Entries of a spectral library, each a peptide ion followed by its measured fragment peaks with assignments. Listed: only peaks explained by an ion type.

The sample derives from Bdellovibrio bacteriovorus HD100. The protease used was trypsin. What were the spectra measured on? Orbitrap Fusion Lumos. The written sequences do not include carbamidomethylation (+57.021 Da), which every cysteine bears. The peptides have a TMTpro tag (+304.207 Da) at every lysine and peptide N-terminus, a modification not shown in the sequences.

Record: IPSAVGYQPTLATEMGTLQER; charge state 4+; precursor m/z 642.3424
<peaks>
(136.075, 32.5%) (Imm-Y)
(175.119, 9.7%) (y1)
(181.097, 14.8%) (internal PT-H2O)
(193.097, 11.6%) (internal GY-CO)
(199.107, 7.9%) (internal PT)
(221.092, 7.9%) (internal GY)
(292.129, 12.0%) (internal YQ)
(294.181, 11.8%) (internal PTL-H2O)
(305.214, 7.3%) (whole tag)
(312.191, 8.1%) (internal PTL)
(349.149, 7.9%) (internal GYQ)
(383.228, 8.5%) (internal PTLA)
(390.303, 12.9%) (a1)
(418.298, 100.0%) (b1)
(432.219, 18.0%) (y3)
(545.302, 15.9%) (y4)
(584.372, 27.7%) (b3-H2O)
(602.383, 21.6%) (b3)
(645.426, 7.7%) (a4)
(646.353, 13.6%) (y5)
(655.409, 11.5%) (b4-H2O)
(673.419, 93.2%) (b4)
(685.360, 7.6%) (y6-H2O)
(703.373, 63.2%) (y6)
(772.488, 23.6%) (b5)
(816.403, 7.0%) (y7-H2O)
(829.509, 44.7%) (b6)
(834.412, 38.8%) (y7)
(963.455, 15.5%) (y8)
(992.575, 8.7%) (b7)
(1064.503, 22.6%) (y9)
(1117.531, 7.8%) (y10-H2O)
(1120.632, 16.5%) (b8)
(1135.540, 15.6%) (y10)
(1248.622, 9.0%) (y11)
(1446.725, 12.9%) (y13)
</peaks>
Chance of being right: 0.99